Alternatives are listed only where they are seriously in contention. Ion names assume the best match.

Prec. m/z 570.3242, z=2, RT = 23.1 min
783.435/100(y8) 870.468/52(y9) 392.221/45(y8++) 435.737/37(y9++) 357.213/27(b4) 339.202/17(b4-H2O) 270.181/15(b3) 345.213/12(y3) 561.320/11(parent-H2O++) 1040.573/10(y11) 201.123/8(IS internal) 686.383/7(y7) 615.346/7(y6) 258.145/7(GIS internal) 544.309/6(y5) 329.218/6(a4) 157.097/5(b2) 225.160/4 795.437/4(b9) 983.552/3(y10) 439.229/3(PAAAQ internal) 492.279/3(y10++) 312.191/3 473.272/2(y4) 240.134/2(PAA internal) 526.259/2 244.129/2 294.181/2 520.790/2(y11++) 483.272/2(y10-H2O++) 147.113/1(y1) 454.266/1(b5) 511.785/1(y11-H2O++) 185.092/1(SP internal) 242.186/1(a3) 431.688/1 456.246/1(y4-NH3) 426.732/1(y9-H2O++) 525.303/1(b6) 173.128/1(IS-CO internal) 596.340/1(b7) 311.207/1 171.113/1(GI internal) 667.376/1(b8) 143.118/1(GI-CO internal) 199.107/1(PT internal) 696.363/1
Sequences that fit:
1. VGISPAAAQPTK [secure, 99%]
PTMs: none | Molecular formula: C50H86N14O16 | Precursor error: -0.7 ppm | Bonds covered: 10 of 11 | Neutral mass: 1138.634 Da

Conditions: Experimental condition: run type: standard. Ion dissociation was performed by HCD. Source: synthetic peptides.